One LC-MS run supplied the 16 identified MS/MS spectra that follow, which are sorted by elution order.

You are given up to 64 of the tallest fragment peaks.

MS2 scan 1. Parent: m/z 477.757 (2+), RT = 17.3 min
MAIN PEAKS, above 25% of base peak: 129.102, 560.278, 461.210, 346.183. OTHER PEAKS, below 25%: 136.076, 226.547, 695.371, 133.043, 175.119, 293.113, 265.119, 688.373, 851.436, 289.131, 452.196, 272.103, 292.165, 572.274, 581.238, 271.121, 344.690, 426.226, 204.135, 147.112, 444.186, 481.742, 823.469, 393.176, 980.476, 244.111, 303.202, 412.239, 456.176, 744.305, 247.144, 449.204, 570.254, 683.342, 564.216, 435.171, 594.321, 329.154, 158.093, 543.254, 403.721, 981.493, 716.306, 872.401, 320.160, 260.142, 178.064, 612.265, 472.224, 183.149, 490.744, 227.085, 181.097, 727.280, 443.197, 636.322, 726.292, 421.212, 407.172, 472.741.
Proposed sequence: MKTYQVGK
P(correct): 90%
Not ruled out: none in contention
Source protein: DNA-directed RNA polymerase subunit beta (rpoB, H9UF09); Neutral mass: 953.499 Da
Peak annotations:
147.112	y1
204.135	y2
303.202	y3
594.321	y5
695.371	y6
823.469	y7
412.239	y7++
260.142	b2
129.102	y1-H2O
403.721	y7-NH3++
136.076	imm. Y
Probably co-isolated: C[Carbamidomethyl]KYEYKVDGNR [z=3] - y1 175.119, b2 289.131, y3 346.183, b3 452.196, y4 461.210, y5 560.278, b4 581.238, y6 688.373, b5 744.305, y7 851.436, b6 872.401, y8 980.476

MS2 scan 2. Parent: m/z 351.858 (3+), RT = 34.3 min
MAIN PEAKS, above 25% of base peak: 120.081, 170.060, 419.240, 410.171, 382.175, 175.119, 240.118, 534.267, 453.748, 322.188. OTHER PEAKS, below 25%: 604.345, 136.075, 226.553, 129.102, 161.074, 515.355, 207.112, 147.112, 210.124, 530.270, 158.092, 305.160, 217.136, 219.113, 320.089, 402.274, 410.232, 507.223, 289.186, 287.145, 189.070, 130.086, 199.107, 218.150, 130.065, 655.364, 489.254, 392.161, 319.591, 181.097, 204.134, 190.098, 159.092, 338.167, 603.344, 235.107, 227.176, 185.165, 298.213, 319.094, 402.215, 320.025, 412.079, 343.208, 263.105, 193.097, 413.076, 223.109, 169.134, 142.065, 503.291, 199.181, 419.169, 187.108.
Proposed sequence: FSFNVQRR
P(correct): 85%
Not ruled out: none in contention
Source protein: Metalloendopeptidase-like membrane protein (Ferpe_0361, H9UAF8); Neutral mass: 1052.552 Da
Peak annotations:
175.119	y1
410.232	y6++
453.748	y7++
235.107	b2
382.175	b3
158.092	y1-NH3
655.364	y5-NH3
207.112	a2
120.081	imm. F

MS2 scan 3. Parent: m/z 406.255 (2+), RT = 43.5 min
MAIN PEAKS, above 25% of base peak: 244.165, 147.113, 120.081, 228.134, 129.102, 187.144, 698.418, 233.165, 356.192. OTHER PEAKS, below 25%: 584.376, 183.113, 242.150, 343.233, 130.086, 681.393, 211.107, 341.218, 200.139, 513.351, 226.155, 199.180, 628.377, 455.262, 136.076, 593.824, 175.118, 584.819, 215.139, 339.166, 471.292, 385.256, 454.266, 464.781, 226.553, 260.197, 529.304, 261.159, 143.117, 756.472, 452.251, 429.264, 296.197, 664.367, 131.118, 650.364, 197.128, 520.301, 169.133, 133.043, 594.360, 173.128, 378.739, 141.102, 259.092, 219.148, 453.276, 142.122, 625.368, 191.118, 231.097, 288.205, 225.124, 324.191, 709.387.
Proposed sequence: LNLQVPK
P(correct): 99%
Not ruled out: none in contention
Source protein: ABC-type sugar transport system, periplasmic component (Ferpe_0448, H9UAP5); Neutral mass: 810.495 Da
Peak annotations:
147.113	y1
244.165	y2
343.233	y3
471.292	y4
584.376	y5
698.418	y6
228.134	b2
341.218	b3
129.102	y1-H2O
130.086	y1-NH3
226.155	y2-H2O
454.266	y4-NH3
681.393	y6-NH3
211.107	b2-NH3
324.191	b3-NH3
452.251	b4-NH3
200.139	a2
169.133	VP-CO internal
197.128	VP internal
242.150	LQ internal
356.192	NLQ internal
455.262	NLQV internal

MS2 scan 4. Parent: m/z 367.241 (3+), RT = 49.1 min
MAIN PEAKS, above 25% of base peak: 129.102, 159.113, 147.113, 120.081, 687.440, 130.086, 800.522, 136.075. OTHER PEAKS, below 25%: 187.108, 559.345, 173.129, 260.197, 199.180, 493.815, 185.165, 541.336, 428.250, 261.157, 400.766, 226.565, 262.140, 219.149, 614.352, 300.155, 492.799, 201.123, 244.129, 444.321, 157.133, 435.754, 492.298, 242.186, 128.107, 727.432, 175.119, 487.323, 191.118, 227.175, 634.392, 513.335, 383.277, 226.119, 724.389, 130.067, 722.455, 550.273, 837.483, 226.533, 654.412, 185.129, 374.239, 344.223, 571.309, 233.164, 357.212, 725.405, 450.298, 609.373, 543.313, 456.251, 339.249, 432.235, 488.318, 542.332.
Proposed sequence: LSVIKDAILK
P(correct): 99%
Not ruled out: none in contention
Source protein: Phosphomannomutase (Ferpe_1295, H9UCY0); Neutral mass: 1098.701 Da
Peak annotations:
147.113	y1
260.197	y2
444.321	y4
559.345	y5
687.440	y6
344.223	y6++
800.522	y7
400.766	y7++
450.298	y8++
493.815	y9++
201.123	b2
727.432	b7
129.102	y1-H2O
130.086	y1-NH3
242.186	y2-H2O
541.336	y5-H2O
173.129	a2
300.155	DAI internal
357.212	IKD internal
428.250	IKDA internal

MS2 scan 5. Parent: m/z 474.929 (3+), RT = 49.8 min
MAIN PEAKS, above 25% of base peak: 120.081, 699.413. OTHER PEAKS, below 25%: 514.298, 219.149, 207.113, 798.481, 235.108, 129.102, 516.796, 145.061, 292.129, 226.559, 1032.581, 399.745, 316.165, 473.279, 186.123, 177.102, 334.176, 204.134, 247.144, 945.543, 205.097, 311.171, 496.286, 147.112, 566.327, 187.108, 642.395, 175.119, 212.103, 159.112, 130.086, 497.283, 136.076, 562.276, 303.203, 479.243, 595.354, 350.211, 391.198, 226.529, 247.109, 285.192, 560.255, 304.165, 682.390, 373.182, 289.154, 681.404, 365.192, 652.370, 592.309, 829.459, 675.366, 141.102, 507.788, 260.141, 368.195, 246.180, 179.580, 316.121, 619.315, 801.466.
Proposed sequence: SGFVSFVGKPNVGK
P(correct): 99%
Not ruled out: none in contention
Source protein: GTPase Era (era, H9UA40); Neutral mass: 1421.765 Da
Peak annotations:
147.112	y1
204.134	y2
303.203	y3
514.298	y5
642.395	y6
699.413	y7
350.211	y7++
798.481	y8
399.745	y8++
945.543	y9
473.279	y9++
1032.581	y10
516.796	y10++
566.327	y11++
145.061	b2
292.129	b3
391.198	b4
129.102	y1-H2O
130.086	y1-NH3
186.123	y2-H2O
187.108	y2-NH3
285.192	y3-H2O
682.390	y7-NH3
507.788	y10-H2O++
373.182	b4-H2O
177.102	GF-CO internal
205.097	GF internal
207.113	SF-CO internal
212.103	PN internal
219.149	FV-CO internal
235.108	SF internal
247.144	FV internal
304.165	GFV internal
311.171	PNV internal
316.165	FVS-H2O internal
334.176	FVS internal
368.195	PNVG internal
120.081	imm. F

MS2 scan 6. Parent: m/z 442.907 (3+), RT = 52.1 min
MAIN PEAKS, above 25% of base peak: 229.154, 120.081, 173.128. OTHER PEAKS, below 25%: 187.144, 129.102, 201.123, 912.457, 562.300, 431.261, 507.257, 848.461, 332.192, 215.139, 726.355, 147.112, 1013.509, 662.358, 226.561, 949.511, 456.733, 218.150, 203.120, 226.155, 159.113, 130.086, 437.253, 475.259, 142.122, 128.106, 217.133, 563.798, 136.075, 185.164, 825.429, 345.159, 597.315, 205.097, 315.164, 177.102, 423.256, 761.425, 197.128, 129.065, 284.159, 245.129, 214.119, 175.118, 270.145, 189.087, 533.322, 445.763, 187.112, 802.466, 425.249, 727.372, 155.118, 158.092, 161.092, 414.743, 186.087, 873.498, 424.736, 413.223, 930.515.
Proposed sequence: TVITSVEM[Oxidation]FRK
P(correct): 99%
Not ruled out: none in contention
Source protein: Elongation factor Tu (tuf, H9UD99); Neutral mass: 1325.699 Da
Peak annotations:
147.112	y1
597.315	y4
726.355	y5
825.429	y6
912.457	y7
456.733	y7++
1013.509	y8
507.257	y8++
563.798	y9++
201.123	b2
129.102	y1-H2O
130.086	y1-NH3
217.133	y3-NH3++
533.322	y4-CH4SO
662.358	y5-CH4SO
761.425	y6-CH4SO
848.461	y7-CH4SO
424.736	y7-CH4SO++
949.511	y8-CH4SO
475.259	y8-CH4SO++
173.128	a2
161.092	TS-CO internal
187.144	IT-CO internal
189.087	TS internal
197.128	IT-H2O internal
215.139	IT internal
120.081	imm. F

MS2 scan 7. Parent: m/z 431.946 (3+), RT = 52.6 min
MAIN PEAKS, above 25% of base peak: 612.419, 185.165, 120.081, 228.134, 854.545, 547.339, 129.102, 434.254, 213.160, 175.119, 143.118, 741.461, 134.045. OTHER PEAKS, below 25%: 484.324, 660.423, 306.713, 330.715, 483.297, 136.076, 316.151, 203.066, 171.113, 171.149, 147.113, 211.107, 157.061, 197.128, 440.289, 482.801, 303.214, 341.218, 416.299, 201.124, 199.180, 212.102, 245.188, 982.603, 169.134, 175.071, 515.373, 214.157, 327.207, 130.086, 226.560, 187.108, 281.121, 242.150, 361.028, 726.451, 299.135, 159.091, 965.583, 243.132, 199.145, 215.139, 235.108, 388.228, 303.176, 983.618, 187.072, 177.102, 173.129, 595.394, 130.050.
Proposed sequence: IVVQLEPVIRK
P(correct): 99%
Not ruled out: none in contention
Source protein: Periplasmic protein (DUF2233) (Ferpe_0083, H9U9Q2); Neutral mass: 1292.816 Da
Peak annotations:
147.113	y1
303.214	y2
416.299	y3
612.419	y5
306.713	y5++
741.461	y6
854.545	y7
982.603	y8
213.160	b2
440.289	b4
129.102	y1-H2O
130.086	y1-NH3
595.394	y5-NH3
965.583	y8-NH3
482.801	y8-H2O++
483.297	y8-NH3++
185.165	a2
341.218	VQL internal

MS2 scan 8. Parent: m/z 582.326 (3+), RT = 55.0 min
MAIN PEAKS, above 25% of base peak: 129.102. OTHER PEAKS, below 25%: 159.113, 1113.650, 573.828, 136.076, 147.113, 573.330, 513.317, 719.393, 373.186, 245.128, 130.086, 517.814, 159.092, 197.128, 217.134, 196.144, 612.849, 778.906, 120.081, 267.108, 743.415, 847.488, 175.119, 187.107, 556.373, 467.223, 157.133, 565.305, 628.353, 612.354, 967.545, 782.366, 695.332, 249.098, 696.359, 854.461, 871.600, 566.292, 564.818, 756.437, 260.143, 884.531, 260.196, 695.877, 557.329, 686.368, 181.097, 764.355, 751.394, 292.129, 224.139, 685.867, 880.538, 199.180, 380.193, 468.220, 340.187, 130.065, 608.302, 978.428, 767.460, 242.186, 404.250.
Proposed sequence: MKPFQPTDAKDILIK
P(correct): 90%
Not ruled out: none in contention
Source protein: Amino acid/amide ABC transporter ATP-binding protein 2, HAAT family (Ferpe_0631, H9UB67); Neutral mass: 1743.956 Da
Peak annotations:
147.113	y1
260.196	y2
1113.650	y10
557.329	y10++
743.415	y13++
260.143	b2
129.102	y1-H2O
130.086	y1-NH3
242.186	y2-H2O
612.354	y11-H2O++
612.849	y11-NH3++
120.081	imm. F

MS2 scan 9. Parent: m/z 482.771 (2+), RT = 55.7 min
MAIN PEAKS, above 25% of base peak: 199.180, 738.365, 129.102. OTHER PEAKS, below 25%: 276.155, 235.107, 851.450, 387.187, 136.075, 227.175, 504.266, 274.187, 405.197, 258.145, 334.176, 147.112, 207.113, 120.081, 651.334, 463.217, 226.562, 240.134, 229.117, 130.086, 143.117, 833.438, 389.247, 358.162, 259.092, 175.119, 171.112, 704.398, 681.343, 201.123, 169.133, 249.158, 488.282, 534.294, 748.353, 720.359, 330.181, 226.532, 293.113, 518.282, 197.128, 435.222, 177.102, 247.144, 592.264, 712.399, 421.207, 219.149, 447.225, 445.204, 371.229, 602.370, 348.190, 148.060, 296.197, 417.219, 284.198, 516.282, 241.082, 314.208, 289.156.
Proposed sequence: LLSFVEEK
P(correct): 99%
Not ruled out: none in contention
Source protein: PAS domain S-box (Ferpe_1899, H9UEK5); Neutral mass: 963.527 Da
Peak annotations:
147.112	y1
276.155	y2
405.197	y3
504.266	y4
651.334	y5
738.365	y6
851.450	y7
227.175	b2
314.208	b3
129.102	y1-H2O
130.086	y1-NH3
258.145	y2-H2O
387.187	y3-H2O
720.359	y6-H2O
833.438	y7-H2O
417.219	y7-H2O++
296.197	b3-H2O
199.180	a2
201.123	LS internal
207.113	SF-CO internal
219.149	FV-CO internal
229.117	VE internal
235.107	SF internal
241.082	EE-H2O internal
247.144	FV internal
259.092	EE internal
330.181	LSF-H2O internal
334.176	SFV internal
348.190	LSF internal
358.162	VEE internal
463.217	SFVE internal
120.081	imm. F

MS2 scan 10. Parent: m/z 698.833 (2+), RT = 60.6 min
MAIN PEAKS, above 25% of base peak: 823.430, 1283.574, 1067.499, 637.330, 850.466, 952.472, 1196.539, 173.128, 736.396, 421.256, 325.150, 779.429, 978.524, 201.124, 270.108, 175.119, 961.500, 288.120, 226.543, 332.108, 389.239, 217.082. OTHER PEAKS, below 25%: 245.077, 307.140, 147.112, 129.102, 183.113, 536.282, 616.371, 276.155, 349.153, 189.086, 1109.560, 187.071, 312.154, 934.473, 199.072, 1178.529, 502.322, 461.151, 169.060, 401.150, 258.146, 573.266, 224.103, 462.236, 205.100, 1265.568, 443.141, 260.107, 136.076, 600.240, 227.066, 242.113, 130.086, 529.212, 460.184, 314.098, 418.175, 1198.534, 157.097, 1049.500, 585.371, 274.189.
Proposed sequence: ISEDESVTDFVR
P(correct): 99%
Not ruled out: none in contention
Source protein: CRISPR-associated protein, Csx2 family (Ferpe_1541, H9UDL5); Neutral mass: 1395.651 Da
Peak annotations:
175.119	y1
274.189	y2
421.256	y3
536.282	y4
637.330	y5
736.396	y6
823.430	y7
952.472	y8
1067.499	y9
1196.539	y10
1283.574	y11
201.124	b2
1178.529	y10-H2O
1265.568	y11-H2O
183.113	b2-H2O
312.154	b3-H2O
173.128	a2
189.086	SE-CO internal
199.072	SE-H2O internal
217.082	SE internal
227.066	ED-H2O internal
245.077	ED internal
314.098	SED-H2O internal
332.108	SED internal
461.151	SEDE internal
Probably co-isolated: EGTMQAYNILEK [z=2] - y1 147.112, b2 187.071, y2 276.155, b3 288.120, y3 389.239, y4 502.322, y6 779.429, y7 850.466, y8 978.524, y9 1109.560

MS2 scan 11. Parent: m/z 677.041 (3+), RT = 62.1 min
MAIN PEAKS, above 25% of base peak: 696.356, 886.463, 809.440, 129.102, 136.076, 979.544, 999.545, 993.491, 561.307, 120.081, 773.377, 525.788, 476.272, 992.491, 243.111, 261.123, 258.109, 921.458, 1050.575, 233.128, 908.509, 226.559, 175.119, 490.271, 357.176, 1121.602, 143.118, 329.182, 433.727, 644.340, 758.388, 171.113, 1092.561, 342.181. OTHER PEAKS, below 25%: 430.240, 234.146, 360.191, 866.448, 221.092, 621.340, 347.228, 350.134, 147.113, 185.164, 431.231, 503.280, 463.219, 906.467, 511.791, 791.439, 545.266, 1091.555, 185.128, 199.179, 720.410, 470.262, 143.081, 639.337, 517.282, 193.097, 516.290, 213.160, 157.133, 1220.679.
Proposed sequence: TKVQHASNLAAVIGYELSK
P(correct): 99%
Not ruled out: none in contention
Source protein: Probable butyrate kinase (buk, H9UAE2); Neutral mass: 2028.101 Da
Peak annotations:
147.113	y1
234.146	y2
347.228	y3
476.272	y4
639.337	y5
696.356	y6
809.440	y7
908.509	y8
866.448	b8
433.727	b8++
490.271	b9++
1050.575	b10
525.788	b10++
1121.602	b11
561.307	b11++
1220.679	b12
129.102	y1-H2O
350.134	GYE internal
463.219	IGYE internal
136.076	imm. Y

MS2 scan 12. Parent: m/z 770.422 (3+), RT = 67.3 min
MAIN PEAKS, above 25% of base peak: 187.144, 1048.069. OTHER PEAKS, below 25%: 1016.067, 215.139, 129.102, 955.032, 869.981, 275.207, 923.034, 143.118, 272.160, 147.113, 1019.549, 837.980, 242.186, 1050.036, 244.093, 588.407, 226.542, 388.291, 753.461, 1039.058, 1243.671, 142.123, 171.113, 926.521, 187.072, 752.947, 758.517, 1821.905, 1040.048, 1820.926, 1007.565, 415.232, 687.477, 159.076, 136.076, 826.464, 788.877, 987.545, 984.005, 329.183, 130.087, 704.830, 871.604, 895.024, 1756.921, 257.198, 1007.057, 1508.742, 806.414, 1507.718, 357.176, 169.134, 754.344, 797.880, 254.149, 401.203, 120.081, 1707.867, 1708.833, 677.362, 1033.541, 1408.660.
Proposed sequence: TIGEGLSM[Oxidation]GERYQLAVSLLKK
P(correct): 99%
Not ruled out: none in contention
Source protein: ABC-type dipeptide transport system, periplasmic component (Ferpe_1462, H9UDD8); Neutral mass: 2308.244 Da
Peak annotations:
147.113	y1
275.207	y2
388.291	y3
588.407	y5
687.477	y6
758.517	y7
871.604	y8
752.947	y13++
826.464	y14++
869.981	y15++
926.521	y16++
955.032	y17++
1019.549	y18++
1048.069	y19++
215.139	b2
272.160	b3
401.203	b4
129.102	y1-H2O
130.087	y1-NH3
257.198	y2-H2O
837.980	y15-CH4SO++
923.034	y17-CH4SO++
1016.067	y19-CH4SO++
1039.058	y19-H2O++
254.149	b3-H2O
187.144	a2
143.118	IG-CO internal
159.076	GE-CO internal
171.113	IG internal
187.072	GE internal
242.186	LK internal
244.093	GEG internal
357.176	IGEG internal
136.076	imm. Y

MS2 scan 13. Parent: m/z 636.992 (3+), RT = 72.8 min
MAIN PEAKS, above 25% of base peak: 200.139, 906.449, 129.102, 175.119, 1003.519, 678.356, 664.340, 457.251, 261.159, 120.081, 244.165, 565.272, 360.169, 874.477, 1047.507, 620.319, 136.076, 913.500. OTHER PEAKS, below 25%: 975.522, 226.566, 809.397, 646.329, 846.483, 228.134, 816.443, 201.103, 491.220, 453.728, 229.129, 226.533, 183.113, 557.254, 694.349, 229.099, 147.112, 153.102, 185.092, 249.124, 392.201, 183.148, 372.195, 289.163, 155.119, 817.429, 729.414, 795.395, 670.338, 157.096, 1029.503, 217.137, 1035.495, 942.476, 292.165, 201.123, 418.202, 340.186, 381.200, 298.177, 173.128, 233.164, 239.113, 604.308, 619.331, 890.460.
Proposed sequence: LRGYSSPLEPMLFENR
P(correct): 99%
Not ruled out: none in contention
Source protein: Oligoendopeptidase, pepF/M3 family (Ferpe_1906, H9UEL2); Neutral mass: 1907.954 Da
Peak annotations:
175.119	y1
289.163	y2
418.202	y3
565.272	y4
678.356	y5
809.397	y6
906.449	y7
453.728	y7++
1035.495	y8
664.340	b6
381.200	b7++
874.477	b8
1003.519	b9
646.329	b6-H2O
372.195	b7-H2O++
846.483	a8
975.522	a9
298.177	SPL internal
340.186	PLE internal
392.201	MLF internal
120.081	imm. F
136.076	imm. Y

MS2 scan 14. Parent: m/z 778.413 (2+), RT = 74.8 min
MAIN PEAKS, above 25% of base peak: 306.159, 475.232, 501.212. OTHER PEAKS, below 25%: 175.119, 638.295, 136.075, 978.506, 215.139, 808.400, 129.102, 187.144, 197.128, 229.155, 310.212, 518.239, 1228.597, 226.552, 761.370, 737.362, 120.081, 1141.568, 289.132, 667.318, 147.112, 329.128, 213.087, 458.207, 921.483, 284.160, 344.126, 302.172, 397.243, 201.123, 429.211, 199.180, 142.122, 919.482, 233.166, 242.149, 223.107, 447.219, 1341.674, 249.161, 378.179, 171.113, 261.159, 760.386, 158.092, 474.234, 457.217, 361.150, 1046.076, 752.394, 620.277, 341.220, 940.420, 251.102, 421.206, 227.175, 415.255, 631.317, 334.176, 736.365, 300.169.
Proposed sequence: ITLSYGIAVYPAC[Carbamidomethyl]K
P(correct): 99%
Not ruled out: none in contention
Source protein: Diguanylate cyclase (GGDEF) domain-containing protein (Ferpe_0784, H9UBK8); Neutral mass: 1554.811 Da
Peak annotations:
147.112	y1
378.179	y3
475.232	y4
638.295	y5
737.362	y6
808.400	y7
921.483	y8
978.506	y9
1141.568	y10
1228.597	y11
1341.674	y12
215.139	b2
415.255	b4
129.102	y1-H2O
289.132	y2-H2O
361.150	y3-NH3
458.207	y4-NH3
197.128	b2-H2O
310.212	b3-H2O
397.243	b4-H2O
187.144	a2
242.149	GIA internal
284.160	TLS-H2O internal
302.172	TLS internal
329.128	PAC[Carbamidomethyl] internal
334.176	YGI internal
341.220	GIAV internal
421.206	LSYG internal
136.075	imm. Y

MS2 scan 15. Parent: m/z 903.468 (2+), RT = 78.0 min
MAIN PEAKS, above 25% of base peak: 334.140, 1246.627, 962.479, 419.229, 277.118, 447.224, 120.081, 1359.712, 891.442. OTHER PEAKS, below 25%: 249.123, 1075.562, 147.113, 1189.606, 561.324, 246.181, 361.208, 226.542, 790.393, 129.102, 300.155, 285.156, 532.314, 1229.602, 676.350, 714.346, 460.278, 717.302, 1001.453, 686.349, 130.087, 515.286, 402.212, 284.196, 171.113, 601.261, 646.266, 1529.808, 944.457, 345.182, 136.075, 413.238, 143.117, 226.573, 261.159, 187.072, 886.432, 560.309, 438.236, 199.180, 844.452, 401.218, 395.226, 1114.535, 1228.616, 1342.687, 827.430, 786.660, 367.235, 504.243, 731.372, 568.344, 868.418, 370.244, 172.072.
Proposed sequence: FEGLIGNIATNDTVDVK
P(correct): 99%
Not ruled out: none in contention
Source protein: S-layer protein (Ferpe_0956, H9UC23); Neutral mass: 1804.921 Da
Peak annotations:
147.113	y1
246.181	y2
361.208	y3
460.278	y4
561.324	y5
676.350	y6
790.393	y7
891.442	y8
962.479	y9
1075.562	y10
1189.606	y11
1246.627	y12
1359.712	y13
1529.808	y15
277.118	b2
334.140	b3
447.224	b4
560.309	b5
731.372	b7
844.452	b8
129.102	y1-H2O
130.087	y1-NH3
1228.616	y12-H2O
1229.602	y12-NH3
1342.687	y13-NH3
714.346	b7-NH3
827.430	b8-NH3
249.123	a2
419.229	a4
532.314	a5
143.117	GL-CO internal
171.113	GL internal
172.072	GN internal
187.072	EG internal
284.196	GLI internal
285.156	IGN internal
300.155	EGL internal
413.238	EGLI internal
120.081	imm. F

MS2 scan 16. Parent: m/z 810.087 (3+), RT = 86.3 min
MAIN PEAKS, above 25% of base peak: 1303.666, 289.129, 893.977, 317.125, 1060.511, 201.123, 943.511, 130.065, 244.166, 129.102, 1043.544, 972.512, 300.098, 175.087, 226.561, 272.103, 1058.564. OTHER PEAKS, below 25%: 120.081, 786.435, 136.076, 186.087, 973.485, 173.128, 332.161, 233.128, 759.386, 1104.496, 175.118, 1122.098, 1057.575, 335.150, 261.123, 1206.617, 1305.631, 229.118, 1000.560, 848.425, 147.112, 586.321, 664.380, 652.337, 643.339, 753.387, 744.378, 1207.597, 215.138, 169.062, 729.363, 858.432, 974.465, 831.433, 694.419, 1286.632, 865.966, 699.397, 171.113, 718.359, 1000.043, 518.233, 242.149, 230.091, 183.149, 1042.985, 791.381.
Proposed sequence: GQEDIVGSSLDRIPLPNELYGR
P(correct): 90%
Not ruled out: none in contention
Source protein: CRISPR-associated protein, Cmr2 family (Ferpe_1536, H9UDL1); Neutral mass: 2427.239 Da
Peak annotations:
175.118	y1
848.425	y7
1058.564	y9
586.321	y10++
664.380	y11++
893.977	y16++
943.511	y17++
1000.043	y18++
1057.575	y19++
1122.098	y20++
186.087	b2
169.062	b2-NH3
136.076	imm. Y

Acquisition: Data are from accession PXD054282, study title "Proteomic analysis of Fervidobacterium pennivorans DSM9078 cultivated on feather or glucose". The sample analysed here came from Fervidobacterium pennivorans DSM 9078. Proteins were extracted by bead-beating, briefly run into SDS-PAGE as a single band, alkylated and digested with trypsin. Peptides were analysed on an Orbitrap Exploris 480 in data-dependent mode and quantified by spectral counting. Proteins were cut into peptides with trypsin. These spectra were measured on Orbitrap Exploris 480.